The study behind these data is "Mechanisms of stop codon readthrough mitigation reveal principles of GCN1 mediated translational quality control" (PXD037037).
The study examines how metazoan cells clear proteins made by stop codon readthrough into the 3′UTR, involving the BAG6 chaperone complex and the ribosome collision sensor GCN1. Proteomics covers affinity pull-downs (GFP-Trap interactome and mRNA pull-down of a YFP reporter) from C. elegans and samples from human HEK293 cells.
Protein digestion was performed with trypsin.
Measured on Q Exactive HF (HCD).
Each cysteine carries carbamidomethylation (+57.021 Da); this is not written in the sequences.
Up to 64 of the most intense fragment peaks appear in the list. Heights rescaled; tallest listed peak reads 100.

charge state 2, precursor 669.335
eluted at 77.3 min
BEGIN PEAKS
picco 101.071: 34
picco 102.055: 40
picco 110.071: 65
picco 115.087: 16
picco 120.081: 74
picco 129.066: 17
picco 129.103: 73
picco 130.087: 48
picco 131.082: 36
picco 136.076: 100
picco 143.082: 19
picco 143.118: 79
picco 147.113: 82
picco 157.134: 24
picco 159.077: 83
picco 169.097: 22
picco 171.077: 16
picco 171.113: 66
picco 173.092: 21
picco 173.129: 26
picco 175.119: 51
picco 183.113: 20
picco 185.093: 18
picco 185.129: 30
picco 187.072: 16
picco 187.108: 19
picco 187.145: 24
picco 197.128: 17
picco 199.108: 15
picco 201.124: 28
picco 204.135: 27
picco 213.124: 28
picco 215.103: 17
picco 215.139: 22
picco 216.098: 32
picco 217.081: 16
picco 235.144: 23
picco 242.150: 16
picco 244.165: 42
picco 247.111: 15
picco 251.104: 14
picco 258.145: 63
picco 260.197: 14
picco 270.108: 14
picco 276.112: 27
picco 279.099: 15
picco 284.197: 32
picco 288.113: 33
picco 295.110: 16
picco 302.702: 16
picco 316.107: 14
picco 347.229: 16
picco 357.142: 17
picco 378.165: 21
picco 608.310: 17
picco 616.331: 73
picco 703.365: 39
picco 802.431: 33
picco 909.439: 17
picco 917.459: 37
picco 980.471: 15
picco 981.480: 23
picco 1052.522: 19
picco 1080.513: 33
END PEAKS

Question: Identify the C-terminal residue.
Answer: K, lysine.

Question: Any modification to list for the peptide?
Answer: No, none to report.

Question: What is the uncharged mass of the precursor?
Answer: Multiplying (m/z − 1.00728) by 2 gives a neutral mass of 1336.655 Da.

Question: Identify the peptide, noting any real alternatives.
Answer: SAVYDVSPGDSIK [very high]

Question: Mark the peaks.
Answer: 129.103 y_1-H2O | 130.087 y_1-NH3 | 131.082 a_2 | 136.076 imm Y | 147.113 y_1 | 159.077 b_2 | 258.145 b_3 | 260.197 y_2 | 270.108 internal PGD | 347.229 y_3 | 357.142 internal SPGD | 378.165 internal VYD | 616.331 y_6 | 703.365 y_7 | 802.431 y_8 | 917.459 y_9 | 1080.513 y_10

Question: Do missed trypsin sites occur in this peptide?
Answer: It has none.

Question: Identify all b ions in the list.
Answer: b2 and b3.